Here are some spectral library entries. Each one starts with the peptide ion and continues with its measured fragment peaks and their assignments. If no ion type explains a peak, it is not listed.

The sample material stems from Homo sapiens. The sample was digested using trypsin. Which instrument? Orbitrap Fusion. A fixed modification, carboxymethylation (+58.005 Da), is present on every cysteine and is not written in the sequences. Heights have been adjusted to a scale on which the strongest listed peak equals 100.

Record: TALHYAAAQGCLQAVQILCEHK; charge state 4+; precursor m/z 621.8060
110.071, 36 imm H
136.075, 25 imm Y
147.113, 26 y1
242.150, 25 int LQ
284.172, 28 y2
400.210, 24 b8^2+
574.232, 51 y4
657.340, 46 b6
687.319, 73 y5
710.360, 21 b7-H2O
728.377, 100 b7
779.374, 25 y13^2+
799.413, 65 b8
800.409, 81 y6
911.435, 52 y7-NH3
928.464, 63 y7
1027.540, 36 y8
1098.564, 64 y9
ID confidence: very strong

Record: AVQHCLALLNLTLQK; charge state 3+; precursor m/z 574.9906
110.071, 7 imm H
129.103, 21 y1-H2O
130.086, 12 y1-NH3
147.113, 12 y1
185.128, 12 int LA
228.135, 28 int VQ
257.162, 12 y2-H2O
258.146, 27 y2-NH3
275.172, 20 y2
388.253, 22 y3
489.308, 42 y4
597.255, 15 b5
602.392, 31 y5
710.335, 35 b6
716.433, 67 y6
781.371, 100 b7
829.518, 33 y7
894.455, 66 b8
ID confidence: very strong

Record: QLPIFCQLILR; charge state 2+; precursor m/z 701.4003
120.081, 13 imm F
175.119, 12 y1
183.149, 58 int LP-CO
211.143, 18 int LP
214.155, 64 a2
224.140, 16 b2-H2O
242.150, 16 b2
580.826, 11 y9^2+
581.332, 16 y9^2+ 13C
803.444, 23 y6
950.509, 63 y7
1063.598, 14 y8
1160.656, 100 y9
ID confidence: very strong